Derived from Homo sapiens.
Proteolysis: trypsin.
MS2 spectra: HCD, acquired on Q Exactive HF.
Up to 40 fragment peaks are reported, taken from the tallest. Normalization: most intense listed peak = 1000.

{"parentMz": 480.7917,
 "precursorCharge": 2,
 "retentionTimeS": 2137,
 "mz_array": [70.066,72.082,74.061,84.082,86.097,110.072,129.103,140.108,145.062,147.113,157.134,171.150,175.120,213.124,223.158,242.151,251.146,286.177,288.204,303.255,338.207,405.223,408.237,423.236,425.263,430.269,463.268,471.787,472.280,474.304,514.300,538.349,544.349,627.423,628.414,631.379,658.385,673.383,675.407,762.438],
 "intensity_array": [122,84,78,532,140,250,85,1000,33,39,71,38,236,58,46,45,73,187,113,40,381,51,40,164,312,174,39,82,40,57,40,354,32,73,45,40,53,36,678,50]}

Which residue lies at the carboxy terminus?
Arginine, i.e. R.

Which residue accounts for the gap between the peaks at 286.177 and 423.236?
It works out to 137.059, which fits histidine (H) (residue mass 137.059).

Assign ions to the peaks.
y1 +R: 175.12
y2 +L: 288.20
y3 +H: 425.26
y4 +L: 538.35
y5 +H: 675.41
y5(2+): 338.21
y6(2+) +K[+56.0262]: 430.27
b2 +TK[+56.0262]: 286.18
b3 +H: 423.24
b5 +LH: 673.38
y3-NH3: 408.24
y5-NH3: 658.39
b3-H2O: 405.22
a1: 74.06
p-H2O(2+): 471.79
p-NH3(2+): 472.28
imm(L/I): 86.10
imm(H): 110.07

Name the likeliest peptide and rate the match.
TK[+56.0262]HLHLR
Estimated confidence: 90%

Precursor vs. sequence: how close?
The error is +2.5 ppm relative to the theoretical m/z of 480.7905.